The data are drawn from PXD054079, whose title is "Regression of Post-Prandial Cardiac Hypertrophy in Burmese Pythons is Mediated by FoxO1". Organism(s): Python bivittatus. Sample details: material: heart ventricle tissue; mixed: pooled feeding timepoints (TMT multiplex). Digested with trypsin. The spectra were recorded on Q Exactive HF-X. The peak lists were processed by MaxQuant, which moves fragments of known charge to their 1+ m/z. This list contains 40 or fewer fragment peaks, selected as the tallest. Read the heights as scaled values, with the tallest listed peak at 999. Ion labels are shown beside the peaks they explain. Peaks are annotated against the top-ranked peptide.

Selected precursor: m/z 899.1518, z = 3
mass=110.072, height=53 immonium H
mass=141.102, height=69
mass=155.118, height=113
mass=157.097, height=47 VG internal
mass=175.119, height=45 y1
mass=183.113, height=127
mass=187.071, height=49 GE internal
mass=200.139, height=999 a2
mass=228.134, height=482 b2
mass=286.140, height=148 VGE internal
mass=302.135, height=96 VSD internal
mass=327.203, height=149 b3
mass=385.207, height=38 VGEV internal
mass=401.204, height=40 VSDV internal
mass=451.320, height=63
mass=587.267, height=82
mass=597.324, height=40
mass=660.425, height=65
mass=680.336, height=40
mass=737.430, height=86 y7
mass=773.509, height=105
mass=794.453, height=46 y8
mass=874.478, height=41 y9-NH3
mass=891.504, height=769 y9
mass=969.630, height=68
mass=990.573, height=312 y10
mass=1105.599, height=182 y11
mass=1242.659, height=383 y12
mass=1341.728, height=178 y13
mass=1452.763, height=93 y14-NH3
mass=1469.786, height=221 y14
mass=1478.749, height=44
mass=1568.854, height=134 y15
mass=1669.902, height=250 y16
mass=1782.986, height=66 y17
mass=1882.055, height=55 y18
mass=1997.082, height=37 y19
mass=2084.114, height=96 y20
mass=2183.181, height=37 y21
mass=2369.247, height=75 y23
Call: NIVGEVSDVITVQVHDVPGPPTGPIR
Certainty: 99%
Lower-ranked matches: n/a
Mods: none; Elemental formula: C119H195N33O38; Precursor mass error: -0.2 ppm; Explained intensity: 86%; Bond coverage: 18 of 25; Precursor neutral mass: 2694.434 Da; Stretches of unproven order: N1-I2, G4-E5, P20-I25